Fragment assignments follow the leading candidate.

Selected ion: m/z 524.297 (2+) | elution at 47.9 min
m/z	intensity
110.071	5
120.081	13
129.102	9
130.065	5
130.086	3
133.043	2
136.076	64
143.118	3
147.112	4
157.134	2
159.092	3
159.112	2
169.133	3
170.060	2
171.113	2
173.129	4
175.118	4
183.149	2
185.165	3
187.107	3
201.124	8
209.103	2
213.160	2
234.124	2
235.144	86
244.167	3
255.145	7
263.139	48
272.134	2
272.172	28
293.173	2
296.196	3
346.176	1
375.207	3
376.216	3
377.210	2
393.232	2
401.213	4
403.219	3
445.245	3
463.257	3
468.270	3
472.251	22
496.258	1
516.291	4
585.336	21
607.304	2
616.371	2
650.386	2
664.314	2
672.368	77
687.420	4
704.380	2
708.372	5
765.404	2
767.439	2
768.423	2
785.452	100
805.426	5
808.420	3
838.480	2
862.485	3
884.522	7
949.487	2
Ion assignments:
* 175.118 = y1 +R
* 272.172 = y2 +P
* 401.213 = y3 +E
* 472.251 = y4 +A
* 585.336 = y5 +L
* 293.173 = y5++
* 672.368 = y6 +S
* 785.452 = y7 +I
* 393.232 = y7++
* 884.522 = y8 +V
* 263.139 = b2 +YV
* 463.257 = b4 +IS
* 255.145 = y2-NH3
* 767.439 = y7-H2O
* 768.423 = y7-NH3
* 445.245 = b4-H2O
* 235.144 = a2
* 173.129 = internal-IS-CO
* 185.165 = internal-VI-CO
* 201.124 = internal-IS
* 213.160 = internal-VI
* 136.076 = Y immonium
Rank 1: YVISLAEPR (prob. 99%)
Modifications: none; Molecular formula: C48H78N12O14; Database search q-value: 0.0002; Neutral mass: 1046.579 Da; Cleavage: one end was not made by the enzyme; Order not shown by the fragments: none

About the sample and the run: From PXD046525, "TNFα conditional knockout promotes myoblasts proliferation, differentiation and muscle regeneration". This sample is of Mus musculus origin. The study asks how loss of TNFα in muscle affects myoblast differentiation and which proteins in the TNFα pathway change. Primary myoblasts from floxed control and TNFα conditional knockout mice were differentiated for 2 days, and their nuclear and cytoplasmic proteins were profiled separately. The sample: material: primary myoblasts; genotype: floxed control (Tnf flox); time: 2 days differentiation; extract: cytoplasmic protein fraction. Proteins were subjected to digestion with trypsin. Which instrument and fragmentation? Orbitrap Exploris 480 and HCD.